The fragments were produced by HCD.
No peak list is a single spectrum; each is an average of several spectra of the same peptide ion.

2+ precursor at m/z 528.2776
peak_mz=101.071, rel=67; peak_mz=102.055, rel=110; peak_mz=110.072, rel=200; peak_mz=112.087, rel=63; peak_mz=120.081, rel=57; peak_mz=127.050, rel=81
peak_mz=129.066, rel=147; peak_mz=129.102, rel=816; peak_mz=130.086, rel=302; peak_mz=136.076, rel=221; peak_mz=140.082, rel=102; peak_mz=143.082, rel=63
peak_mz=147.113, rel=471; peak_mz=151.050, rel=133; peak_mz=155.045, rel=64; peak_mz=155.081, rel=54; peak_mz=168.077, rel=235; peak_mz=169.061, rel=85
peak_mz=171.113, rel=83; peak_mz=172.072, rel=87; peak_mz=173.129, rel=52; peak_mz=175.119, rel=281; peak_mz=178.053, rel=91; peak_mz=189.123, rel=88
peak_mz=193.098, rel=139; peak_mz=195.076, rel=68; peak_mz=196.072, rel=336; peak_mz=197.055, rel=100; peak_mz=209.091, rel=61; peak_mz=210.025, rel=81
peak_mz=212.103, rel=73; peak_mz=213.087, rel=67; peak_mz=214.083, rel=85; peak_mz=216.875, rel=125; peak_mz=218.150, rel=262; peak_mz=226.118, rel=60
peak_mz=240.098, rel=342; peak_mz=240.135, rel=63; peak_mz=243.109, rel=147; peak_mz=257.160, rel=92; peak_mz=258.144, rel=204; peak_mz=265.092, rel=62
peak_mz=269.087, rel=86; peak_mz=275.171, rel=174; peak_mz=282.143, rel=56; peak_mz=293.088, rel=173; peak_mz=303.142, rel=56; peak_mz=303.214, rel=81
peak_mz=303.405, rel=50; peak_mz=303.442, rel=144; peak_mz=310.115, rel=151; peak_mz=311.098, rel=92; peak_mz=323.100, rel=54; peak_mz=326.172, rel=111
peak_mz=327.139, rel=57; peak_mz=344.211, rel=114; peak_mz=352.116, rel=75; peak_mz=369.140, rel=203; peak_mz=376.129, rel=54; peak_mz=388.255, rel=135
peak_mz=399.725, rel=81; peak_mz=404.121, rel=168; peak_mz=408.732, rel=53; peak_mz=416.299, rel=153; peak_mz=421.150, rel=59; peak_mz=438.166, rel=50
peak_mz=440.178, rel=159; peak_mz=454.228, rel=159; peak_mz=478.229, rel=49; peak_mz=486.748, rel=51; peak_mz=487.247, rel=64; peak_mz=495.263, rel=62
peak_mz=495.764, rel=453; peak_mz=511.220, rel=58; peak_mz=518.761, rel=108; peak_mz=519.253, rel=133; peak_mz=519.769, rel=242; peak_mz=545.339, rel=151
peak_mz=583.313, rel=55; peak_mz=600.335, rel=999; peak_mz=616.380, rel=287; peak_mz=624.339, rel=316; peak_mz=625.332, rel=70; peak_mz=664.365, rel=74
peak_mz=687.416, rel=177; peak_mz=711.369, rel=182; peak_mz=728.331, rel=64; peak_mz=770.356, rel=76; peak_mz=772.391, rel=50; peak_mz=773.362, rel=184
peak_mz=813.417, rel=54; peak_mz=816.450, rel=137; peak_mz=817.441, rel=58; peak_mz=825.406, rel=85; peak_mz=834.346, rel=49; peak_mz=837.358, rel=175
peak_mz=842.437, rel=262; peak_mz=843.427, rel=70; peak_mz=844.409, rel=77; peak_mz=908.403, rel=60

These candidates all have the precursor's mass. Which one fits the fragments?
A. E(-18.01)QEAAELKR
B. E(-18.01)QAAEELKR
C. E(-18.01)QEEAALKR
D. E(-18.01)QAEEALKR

E(-18.01)QEAAELKR, option A.

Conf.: 99%
Peak annotations: 240.098: b2 | 616.380: y5 | 175.119: y1 | 519.769: prec-NH3²⁺ | 369.140: b3 | 687.416: y6 | 440.178: b4 | 416.299: y3 | 545.339: y4 | 816.450: y7 | 344.211: y6²⁺ | 102.055: immonium E | 399.725: y7-H2O²⁺ | 303.214: y2 | 352.116: b3-NH3 | 212.103: a2 | 101.071: immonium Q | 112.087: immonium R-NH3 | 511.220: b5 | 817.441: y7+i | 408.732: y7²⁺